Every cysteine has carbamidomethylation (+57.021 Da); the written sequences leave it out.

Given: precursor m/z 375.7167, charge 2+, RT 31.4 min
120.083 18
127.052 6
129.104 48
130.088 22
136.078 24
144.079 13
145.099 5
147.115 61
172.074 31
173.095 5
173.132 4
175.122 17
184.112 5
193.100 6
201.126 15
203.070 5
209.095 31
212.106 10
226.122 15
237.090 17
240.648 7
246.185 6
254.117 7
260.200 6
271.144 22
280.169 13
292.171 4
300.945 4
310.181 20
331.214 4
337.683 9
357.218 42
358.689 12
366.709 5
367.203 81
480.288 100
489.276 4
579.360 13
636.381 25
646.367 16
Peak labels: {"147.12": "y1", "310.18": "y2", "367.20": "y3", "480.29": "y4", "240.65": "y4 2+", "579.36": "y5", "636.38": "y6", "172.07": "b2", "271.14": "b3", "129.10": "y1-H2O", "130.09": "y1-NH3", "292.17": "y2-H2O", "254.12": "b3-NH3", "144.08": "a2", "366.71": "precursor-H2O 2+", "136.08": "immonium Y"}
Potential peptides: {"NGVIGYK": "99%"}
Modifications: none; Calculated mass: 749.4072 Da; Matched intensity: 64%; Cleavages seen: 6 of 6; From protein: Dihydrofolate reductase (dfrA, A0A1D2KV79); Protein's organism: Brochothrix thermosphacta; Neutral mass: 749.419 Da; Stretches of unproven order: none

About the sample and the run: Experimental condition: material: bacterial cells; medium: meat simulation medium; time: exponential growth phase. The peptides come from proteins digested with trypsin. The mass spectrometer used was Q Exactive HF-X, with HCD as the fragmentation method.